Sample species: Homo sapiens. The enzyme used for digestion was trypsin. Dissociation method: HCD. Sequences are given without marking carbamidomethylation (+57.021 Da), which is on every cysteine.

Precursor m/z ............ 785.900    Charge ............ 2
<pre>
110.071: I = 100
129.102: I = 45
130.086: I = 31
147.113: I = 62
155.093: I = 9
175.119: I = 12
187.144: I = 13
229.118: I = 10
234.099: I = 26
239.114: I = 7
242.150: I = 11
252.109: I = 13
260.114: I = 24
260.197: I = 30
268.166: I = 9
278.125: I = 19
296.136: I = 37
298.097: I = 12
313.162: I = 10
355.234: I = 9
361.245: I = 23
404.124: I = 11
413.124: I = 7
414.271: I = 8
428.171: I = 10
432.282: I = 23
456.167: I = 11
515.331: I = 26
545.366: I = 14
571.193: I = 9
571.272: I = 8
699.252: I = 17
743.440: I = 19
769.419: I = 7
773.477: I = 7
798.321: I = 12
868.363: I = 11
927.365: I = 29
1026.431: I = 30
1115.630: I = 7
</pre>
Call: GTHCN(deam)QVEVIATLK (probable)
Chemical formula: C66H111N19O23S | Matched intensity: 73% | Bonds covered: 11 of 13 | Neutral mass: 1569.785 Da | Residues the ladder does not order: G1-H3
Identified fragments: 147.113 = y1, 260.197 = y2, 361.245 = y3, 432.282 = y4, 545.366 = y5, 773.477 = y7, 1115.630 = y10, 296.136 = b3, 456.167 = b4, 571.193 = b5, 699.252 = b6, 798.321 = b7, 927.365 = b8, 1026.431 = b9, 129.102 = y1-H2O, 130.086 = y1-NH3, 414.271 = y4-H2O, 278.125 = b3-H2O, 428.171 = a4, 229.118 = int. VE, 239.114 = int. TH, 298.097 = int. HC, 404.124 = int. CN(deam)Q, 413.124 = int. HCN(deam), 110.071 = imm. H